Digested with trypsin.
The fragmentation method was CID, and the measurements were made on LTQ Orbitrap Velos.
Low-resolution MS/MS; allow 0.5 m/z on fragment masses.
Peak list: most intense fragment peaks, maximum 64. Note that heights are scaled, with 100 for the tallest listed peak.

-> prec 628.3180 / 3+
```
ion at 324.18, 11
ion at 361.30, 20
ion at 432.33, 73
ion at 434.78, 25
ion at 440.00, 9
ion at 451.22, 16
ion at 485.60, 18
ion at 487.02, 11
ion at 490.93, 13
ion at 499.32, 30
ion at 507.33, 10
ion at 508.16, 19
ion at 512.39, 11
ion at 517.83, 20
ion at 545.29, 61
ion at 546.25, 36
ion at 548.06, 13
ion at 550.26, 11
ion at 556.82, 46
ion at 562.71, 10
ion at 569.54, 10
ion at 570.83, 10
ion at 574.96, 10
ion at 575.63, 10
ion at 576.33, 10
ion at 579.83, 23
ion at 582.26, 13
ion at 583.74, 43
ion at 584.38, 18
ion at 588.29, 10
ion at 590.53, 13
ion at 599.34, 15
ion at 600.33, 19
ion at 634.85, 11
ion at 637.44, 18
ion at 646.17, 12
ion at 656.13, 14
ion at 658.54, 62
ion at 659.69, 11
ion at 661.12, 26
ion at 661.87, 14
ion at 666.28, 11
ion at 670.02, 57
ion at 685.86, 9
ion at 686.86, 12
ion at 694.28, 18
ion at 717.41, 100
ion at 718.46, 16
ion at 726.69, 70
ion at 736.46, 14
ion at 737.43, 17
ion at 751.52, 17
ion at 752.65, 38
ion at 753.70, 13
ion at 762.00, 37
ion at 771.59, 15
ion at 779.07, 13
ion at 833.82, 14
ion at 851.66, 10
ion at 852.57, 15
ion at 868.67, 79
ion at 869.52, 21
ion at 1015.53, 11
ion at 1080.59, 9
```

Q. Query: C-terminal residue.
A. R, arginine.

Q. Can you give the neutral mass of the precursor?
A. That works out to 1881.932 Da: (m/z − 1.00728) × 3.

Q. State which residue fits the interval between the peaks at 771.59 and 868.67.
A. For a gap of 97.08, the match is proline (P), with residue mass 97.05.

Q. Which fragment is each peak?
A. 361.30 [y2], 432.33 [y3], 545.29 [y4], 658.54 [y5], 771.59 [y6], 868.67 [y7], 583.74 [y10^2], 717.41 [b6], 451.22 [b8^2], 1015.53 [b9], 556.82 [b10^2], 670.02 [b12^2], 726.69 [b13^2], 762.00 [b14^2], 499.32 [b9-18^2], 659.69 [y5 iso1], 718.46 [b6 iso1], 869.52 [y7 iso1]

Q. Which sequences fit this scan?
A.
1) HQGYC[Carbamidomethyl]APSNPLLLAWR, very high

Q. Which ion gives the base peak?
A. Ion b6 is the peak at m/z 717.41: the first 6 residues (HQGYCA), charge 1+.